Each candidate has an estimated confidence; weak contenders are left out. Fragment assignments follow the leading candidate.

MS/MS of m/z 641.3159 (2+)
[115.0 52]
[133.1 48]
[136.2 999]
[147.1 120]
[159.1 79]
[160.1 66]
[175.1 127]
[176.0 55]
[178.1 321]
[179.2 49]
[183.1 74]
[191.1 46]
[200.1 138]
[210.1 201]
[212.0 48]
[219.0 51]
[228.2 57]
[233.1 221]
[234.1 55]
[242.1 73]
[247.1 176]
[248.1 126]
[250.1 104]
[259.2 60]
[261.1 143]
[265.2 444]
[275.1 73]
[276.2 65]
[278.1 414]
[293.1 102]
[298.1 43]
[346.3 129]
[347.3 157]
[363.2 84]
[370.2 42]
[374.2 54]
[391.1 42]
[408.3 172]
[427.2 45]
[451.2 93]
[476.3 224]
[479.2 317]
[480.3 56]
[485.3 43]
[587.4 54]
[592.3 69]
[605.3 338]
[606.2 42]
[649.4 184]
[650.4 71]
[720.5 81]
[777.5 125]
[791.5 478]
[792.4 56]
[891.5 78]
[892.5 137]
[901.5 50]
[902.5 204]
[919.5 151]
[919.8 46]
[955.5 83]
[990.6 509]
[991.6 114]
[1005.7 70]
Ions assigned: 147.1 [y1]; 250.1 [a2]; 261.1 [b2-NH3]; 278.1 [b2]; 363.2 [a3]; 374.2 [b3-NH3]; 408.3 [y3]; 479.2 [y4]; 480.3 [y4 iso1]; 592.3 [y5]; 649.4 [y6]; 650.4 [y6 iso1]; 720.5 [y7]; 777.5 [y8]; 891.5 [y9]
ID: YNLNGAGIAC[Carbamidomethyl]TK [high]
Modified residues: carbamidomethylation on C10 | Molecular formula: C54H88N16O18S | Mass error: -0.8 ppm | Explained intensity: 23% | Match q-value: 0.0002 | Measured neutral mass: 1280.617 Da | Residues whose order the peaks leave open: Y1-N2, C10-T11

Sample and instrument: The enzyme used for digestion was trypsin. Peptide fragmentation: HCD. Fragment tolerance: 0.5 m/z.